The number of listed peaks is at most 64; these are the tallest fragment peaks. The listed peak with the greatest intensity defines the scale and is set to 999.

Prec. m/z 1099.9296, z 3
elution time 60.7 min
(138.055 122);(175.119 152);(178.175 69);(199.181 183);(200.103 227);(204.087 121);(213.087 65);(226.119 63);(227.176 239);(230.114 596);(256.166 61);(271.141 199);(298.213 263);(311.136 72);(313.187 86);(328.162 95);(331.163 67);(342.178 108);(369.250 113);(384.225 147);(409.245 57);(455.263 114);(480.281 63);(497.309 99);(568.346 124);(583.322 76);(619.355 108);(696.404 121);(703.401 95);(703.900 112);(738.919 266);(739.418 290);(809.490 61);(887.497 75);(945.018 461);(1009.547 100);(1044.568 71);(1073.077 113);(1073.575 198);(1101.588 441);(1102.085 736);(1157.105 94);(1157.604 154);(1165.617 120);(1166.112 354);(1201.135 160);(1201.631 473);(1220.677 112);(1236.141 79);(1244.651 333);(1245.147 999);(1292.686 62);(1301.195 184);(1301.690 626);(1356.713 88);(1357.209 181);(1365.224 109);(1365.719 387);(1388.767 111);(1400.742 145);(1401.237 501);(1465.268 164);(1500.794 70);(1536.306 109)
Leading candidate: ILAAQAQLSAQ[+0.9840]GGAQPSVEAPAPPRPTATQLTR
Chance of being right: 75%
Runners-up: ILAAQAQLSAQGGAQ[+0.9840]PSVEAPAPPRPTATQLTR (15%)
The doubt is over which residue is modified.
Protein's organism: Mus musculus
Ion assignments, taking the likeliest candidate: 175.12: y1 | 199.18: a2 | 200.10: internal AQ | 226.12: internal QP | 227.18: b2 | 230.11: internal TQ | 256.17: internal LAA | 271.14: internal AAQ | 298.21: b3 | 313.19: internal AQL | 328.16: internal QAQ | 342.18: internal AAQA | 369.25: b4 | 384.23: internal LAAQ | 480.28: b5-NH3 | 497.31: b5 | 568.35: b6 | 619.36: y11++ | 696.40: b7 | 703.40: y13++ | 703.90: y13++ iso1 | 738.92: y14++ | 739.42: y14++ iso1 | 809.49: b8 | 887.50: y8 | 945.02: y18++ | 1044.57: y20++ | 1073.08: y21++ | 1073.58: y21++ iso1 | 1101.59: y22++ | 1102.09: y22++ iso1 | 1157.11: y23-H2O++ | 1157.60: y23-NH3++ | 1166.11: y23++ | 1201.63: y24++ | 1220.68: y11-NH3 | 1236.14: y25-H2O++ | 1245.15: y25++ | 1292.69: y26-H2O++ | 1301.69: y26++ | 1356.71: y27-H2O++ | 1357.21: y27-NH3++ | 1365.72: y27++ | 1388.77: y13-NH3 | 1401.24: y28++ | 1465.27: y29++ | 1500.79: y30++ | 1536.31: y31++

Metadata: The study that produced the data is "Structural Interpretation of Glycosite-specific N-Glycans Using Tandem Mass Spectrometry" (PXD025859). Proteins were cut into peptides with trypsin. Mass spectrometer Orbitrap Fusion Lumos, fragmentation HCD.